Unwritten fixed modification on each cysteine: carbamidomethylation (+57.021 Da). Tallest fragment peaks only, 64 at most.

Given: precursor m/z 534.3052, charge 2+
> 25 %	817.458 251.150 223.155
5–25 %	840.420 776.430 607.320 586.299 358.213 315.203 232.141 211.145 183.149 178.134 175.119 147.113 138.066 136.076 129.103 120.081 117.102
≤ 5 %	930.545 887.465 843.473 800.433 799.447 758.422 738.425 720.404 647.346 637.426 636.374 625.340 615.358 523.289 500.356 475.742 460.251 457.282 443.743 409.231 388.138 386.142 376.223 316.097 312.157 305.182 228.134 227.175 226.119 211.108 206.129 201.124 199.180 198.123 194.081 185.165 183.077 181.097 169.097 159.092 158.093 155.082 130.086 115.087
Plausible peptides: {"HIPIFVEGR": "99%"}
Elemental formula: C50H78N14O12
Theoretical neutral mass: 1066.5924 Da
Order not shown by the fragments: V6-E7
Peak labels: 817.458 is y7+, 223.155 is a2+, 251.150 is b2+, 120.081 is imm. F, 175.119 is y1+, 232.141 is y2+, 358.213 is int(PIF), 183.149 is int(IP-CO), 607.320 is y5+, 211.145 is int(IP), 800.433 is y7-NH3+, 930.545 is y8+, 457.282 is int(PIFV), 720.404 is y6+, 158.093 is y1-NH3+, 799.447 is y7-H2O+, 409.231 is y7++, 460.251 is y4+

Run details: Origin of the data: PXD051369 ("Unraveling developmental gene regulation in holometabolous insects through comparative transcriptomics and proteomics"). The sample under study is from Bombyx mori. Experimental condition: material: whole animal; time: egg, freshly laid (white); stage: egg. Proteolytic enzyme: trypsin. The mass spectrometer used was Orbitrap Exploris 480, with HCD as the fragmentation method.